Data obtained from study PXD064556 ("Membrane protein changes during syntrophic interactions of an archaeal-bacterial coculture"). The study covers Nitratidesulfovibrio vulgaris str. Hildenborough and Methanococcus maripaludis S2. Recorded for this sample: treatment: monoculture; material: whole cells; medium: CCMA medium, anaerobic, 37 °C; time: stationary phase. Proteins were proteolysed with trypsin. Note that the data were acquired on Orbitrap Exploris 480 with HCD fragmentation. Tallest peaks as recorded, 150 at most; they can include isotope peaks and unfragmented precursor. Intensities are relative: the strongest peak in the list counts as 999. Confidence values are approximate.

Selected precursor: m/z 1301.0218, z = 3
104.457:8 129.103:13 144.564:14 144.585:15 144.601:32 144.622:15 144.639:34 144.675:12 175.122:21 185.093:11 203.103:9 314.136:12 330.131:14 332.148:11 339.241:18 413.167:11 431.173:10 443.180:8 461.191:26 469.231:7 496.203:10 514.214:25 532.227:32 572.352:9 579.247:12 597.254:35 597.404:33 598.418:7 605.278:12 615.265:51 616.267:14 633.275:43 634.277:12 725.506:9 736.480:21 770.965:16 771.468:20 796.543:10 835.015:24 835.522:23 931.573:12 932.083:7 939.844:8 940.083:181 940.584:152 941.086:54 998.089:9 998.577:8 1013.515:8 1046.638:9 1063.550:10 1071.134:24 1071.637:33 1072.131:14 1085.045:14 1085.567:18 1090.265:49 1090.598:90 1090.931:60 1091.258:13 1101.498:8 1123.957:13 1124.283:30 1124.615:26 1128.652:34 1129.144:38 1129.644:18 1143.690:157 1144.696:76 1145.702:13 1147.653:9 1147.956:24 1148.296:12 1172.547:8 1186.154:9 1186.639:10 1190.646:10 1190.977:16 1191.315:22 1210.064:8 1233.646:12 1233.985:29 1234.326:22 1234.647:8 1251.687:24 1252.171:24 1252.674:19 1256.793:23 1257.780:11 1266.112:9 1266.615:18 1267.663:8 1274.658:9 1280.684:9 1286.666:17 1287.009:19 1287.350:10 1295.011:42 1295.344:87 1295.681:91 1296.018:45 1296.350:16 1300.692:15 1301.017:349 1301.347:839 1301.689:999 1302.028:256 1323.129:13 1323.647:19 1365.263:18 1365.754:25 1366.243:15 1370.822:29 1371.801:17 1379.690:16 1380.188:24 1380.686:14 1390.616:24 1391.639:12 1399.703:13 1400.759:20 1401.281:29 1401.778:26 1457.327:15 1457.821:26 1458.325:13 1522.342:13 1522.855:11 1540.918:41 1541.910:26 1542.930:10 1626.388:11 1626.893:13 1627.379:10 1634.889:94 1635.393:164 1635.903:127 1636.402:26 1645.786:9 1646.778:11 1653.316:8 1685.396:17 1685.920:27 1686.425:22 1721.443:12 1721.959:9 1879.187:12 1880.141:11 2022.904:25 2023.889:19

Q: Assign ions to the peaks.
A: 175.122 = y1 | 185.093 = b2-H2O | 203.103 = b2 | 314.136 = b3-H2O | 330.131 = internal EEA | 332.148 = b3 | 339.241 = internal PLK | 443.180 = b4-H2O | 461.191 = b4 | 469.231 = internal PEEI | 514.214 = b5-H2O | 532.227 = b5 | 572.352 = y10^2+ | 597.404 = y5 | 605.278 = a6 | 615.265 = b6-H2O | 616.267 = b6-H2O iso1 | 633.275 = b6 | 634.277 = b6 iso1 | 725.506 = y6 | 770.965 = y14^2+ | 771.468 = y14^2+ iso1 | 796.543 = y7 | 835.015 = y15^2+ | 835.522 = y15^2+ iso1 | 931.573 = y17-NH3^2+ | 932.083 = y17-NH3^2+ iso1 | 940.083 = y17^2+ | 940.584 = y17^2+ iso1 | 941.086 = y17^2+ iso2 | 1046.638 = y9 | 1071.134 = y19^2+ | 1071.637 = y19^2+ iso1 | 1072.131 = y19^2+ iso2 | 1101.498 = b10 | 1128.652 = y20^2+ | 1129.144 = y20^2+ iso1 | 1129.644 = y20^2+ iso2 | 1143.690 = y10 | 1144.696 = y10 iso1 | 1145.702 = y10 iso2 | 1172.547 = b11 | 1186.154 = y21^2+ | 1190.646 = y32^3+ | 1190.977 = y32^3+ iso1 | 1191.315 = y32^3+ iso2 | 1251.687 = y22^2+ | 1256.793 = y11 | 1266.112 = b23^2+ | 1266.615 = b23^2+ iso1 | 1295.011 = p-H2O^3+ | 1295.344 = p-H2O^3+ iso1 | 1295.681 = p-H2O^3+ iso2 | 1296.018 = p-H2O^3+ iso3 | 1301.017 = p^3+ | 1301.347 = p^3+ iso1 | 1301.689 = p^3+ iso2 | 1302.028 = p^3+ iso3 | 1323.129 = b24^2+ | 1365.263 = y24^2+ | 1365.754 = y24^2+ iso1 | 1370.822 = y12 | 1379.690 = b25^2+ | 1380.188 = b25^2+ iso1 | 1380.686 = b25^2+ iso2 | 1399.703 = b13 | 1400.759 = y25^2+ | 1457.327 = y26^2+ | 1457.821 = y26^2+ iso1 | 1458.325 = y26^2+ iso2 | 1540.918 = y14 | 1541.910 = y14 iso1 | 1626.388 = y29-NH3^2+ | 1626.893 = y29-NH3^2+ iso1 | 1634.889 = y29^2+ | 1635.393 = y29^2+ iso1 | 1635.903 = y29^2+ iso2 | 1636.402 = y29^2+ iso3 | 1645.786 = b15 | 1646.778 = b15 iso1 | 1685.396 = y30^2+ | 1879.187 = y17 | 2022.904 = b18

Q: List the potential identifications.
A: TTEEATPEEIAKVMDDFDPLKGLNLPSYAKPIVLR
Assignment confidence: 0.99
Could also be: -